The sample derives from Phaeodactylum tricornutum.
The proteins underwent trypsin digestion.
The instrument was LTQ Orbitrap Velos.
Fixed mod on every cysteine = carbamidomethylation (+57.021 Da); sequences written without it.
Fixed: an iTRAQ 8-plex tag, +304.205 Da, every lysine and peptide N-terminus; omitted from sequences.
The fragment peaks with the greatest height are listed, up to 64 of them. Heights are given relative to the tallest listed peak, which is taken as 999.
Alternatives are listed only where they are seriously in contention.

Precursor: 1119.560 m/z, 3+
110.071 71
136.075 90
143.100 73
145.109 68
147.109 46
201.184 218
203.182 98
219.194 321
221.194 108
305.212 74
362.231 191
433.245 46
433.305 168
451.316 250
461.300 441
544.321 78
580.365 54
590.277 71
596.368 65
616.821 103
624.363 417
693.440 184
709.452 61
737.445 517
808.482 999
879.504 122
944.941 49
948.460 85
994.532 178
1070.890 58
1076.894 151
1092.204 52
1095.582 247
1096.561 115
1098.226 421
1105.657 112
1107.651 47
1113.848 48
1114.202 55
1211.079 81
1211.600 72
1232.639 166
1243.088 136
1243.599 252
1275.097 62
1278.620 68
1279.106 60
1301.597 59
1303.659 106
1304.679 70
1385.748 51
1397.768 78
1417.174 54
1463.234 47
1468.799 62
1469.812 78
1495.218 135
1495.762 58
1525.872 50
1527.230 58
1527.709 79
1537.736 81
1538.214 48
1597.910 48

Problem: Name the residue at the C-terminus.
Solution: K, lysine.

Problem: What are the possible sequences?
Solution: GVYLAPSLYEAGFM[Oxidation]SM[Oxidation]AHTDADIEK [0.99]

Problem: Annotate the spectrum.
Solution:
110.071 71 Imm-H
136.075 90 Imm-Y
143.100 73 unknown
145.109 68 unknown
147.109 46 unknown
201.184 218 unknown
203.182 98 unknown
219.194 321 unknown
221.194 108 unknown
305.212 74 whole tag
362.231 191 b1
433.245 46 unknown
433.305 168 a2
451.316 250 y1
461.300 441 b2
544.321 78 unknown
580.365 54 y2
590.277 71 int(PSLYE)
596.368 65 a3
616.821 103 y8++
624.363 417 b3
693.440 184 y3
709.452 61 a4
737.445 517 b4
808.482 999 b5
879.504 122 y5
944.941 49 y14++
948.460 85 unknown
994.532 178 y6
1070.890 58 unknown
1076.894 151 unknown
1092.204 52 unknown
1095.582 247 y7
1096.561 115 unknown
1098.226 421 parent-CH4SO+++
1105.657 112 b8
1107.651 47 unknown
1113.848 48 unknown
1114.202 55 unknown
1211.079 81 unknown
1211.600 72 unknown
1232.639 166 y8
1243.088 136 unknown
1243.599 252 unknown
1275.097 62 b21++
1278.620 68 unknown
1279.106 60 unknown
1301.597 59 y21-H2O++
1303.659 106 y9
1304.679 70 unknown
1385.748 51 unknown
1397.768 78 b10
1417.174 54 unknown
1463.234 47 unknown
1468.799 62 b11
1469.812 78 b11 M+1
1495.218 135 unknown
1495.762 58 unknown
1525.872 50 unknown
1527.230 58 unknown
1527.709 79 unknown
1537.736 81 y11
1538.214 48 unknown
1597.910 48 unknown

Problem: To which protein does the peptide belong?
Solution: glutamate-1-semialdehyde 2,1-aminomutase (PTTT1_LOCUS9835, A0A8J9S1V9), residues 376 to 400.

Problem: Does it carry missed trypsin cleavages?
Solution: None.

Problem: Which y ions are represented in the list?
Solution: y1, y2, y3, y5, y6, y7, y8, y9, y11 and y14.

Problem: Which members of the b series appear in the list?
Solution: b1, b2, b3, b4, b5, b8, b10, b11 and b21.